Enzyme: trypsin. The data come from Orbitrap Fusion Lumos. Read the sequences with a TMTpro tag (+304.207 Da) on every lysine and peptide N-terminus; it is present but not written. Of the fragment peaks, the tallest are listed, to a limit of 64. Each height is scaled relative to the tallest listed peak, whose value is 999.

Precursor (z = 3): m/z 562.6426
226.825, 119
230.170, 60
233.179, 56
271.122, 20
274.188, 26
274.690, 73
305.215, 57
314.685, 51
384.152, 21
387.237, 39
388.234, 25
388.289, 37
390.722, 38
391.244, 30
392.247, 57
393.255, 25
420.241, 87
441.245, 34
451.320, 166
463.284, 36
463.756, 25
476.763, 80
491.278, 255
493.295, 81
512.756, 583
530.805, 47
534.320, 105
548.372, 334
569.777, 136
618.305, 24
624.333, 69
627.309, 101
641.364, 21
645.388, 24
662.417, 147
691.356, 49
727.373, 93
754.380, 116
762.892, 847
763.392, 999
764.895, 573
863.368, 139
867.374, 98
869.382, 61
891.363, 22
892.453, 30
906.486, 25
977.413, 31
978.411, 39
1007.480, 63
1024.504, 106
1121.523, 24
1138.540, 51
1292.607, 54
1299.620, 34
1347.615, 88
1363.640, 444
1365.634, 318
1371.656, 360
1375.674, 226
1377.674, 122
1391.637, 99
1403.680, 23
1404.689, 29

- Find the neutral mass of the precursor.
  1684.906 Da [(m/z − 1.00728) × 3].

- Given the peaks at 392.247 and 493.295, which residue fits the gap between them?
  The residue mass of threonine (T) is 101.048, which matches the gap of 101.048.

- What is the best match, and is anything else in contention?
  1. STMREDNPK (99%)

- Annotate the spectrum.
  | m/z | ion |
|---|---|
| 451.32 | y1 |
| 548.37 | y2 |
| 274.69 | y2++ |
| 662.42 | y3 |
| 906.49 | y5 |
| 392.25 | b1 |
| 493.30 | b2 |
| 624.33 | b3 |
| 390.72 | b4++ |
| 1024.50 | b6 |
| 512.76 | b6++ |
| 1138.54 | b7 |
| 569.78 | b7++ |
| 618.31 | b8++ |
| 645.39 | y3-NH3 |
| 892.45 | b5-NH3 |
| 1007.48 | b6-NH3 |
| 1121.52 | b7-NH3 |
| 305.22 | tag ion |

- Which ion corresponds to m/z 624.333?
  At m/z 624.333 the ion is b3, which denotes the first 3 residues (STM), charge 1+.

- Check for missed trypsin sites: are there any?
  1, namely after R4.

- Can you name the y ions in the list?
  y1, y2, y3 and y5.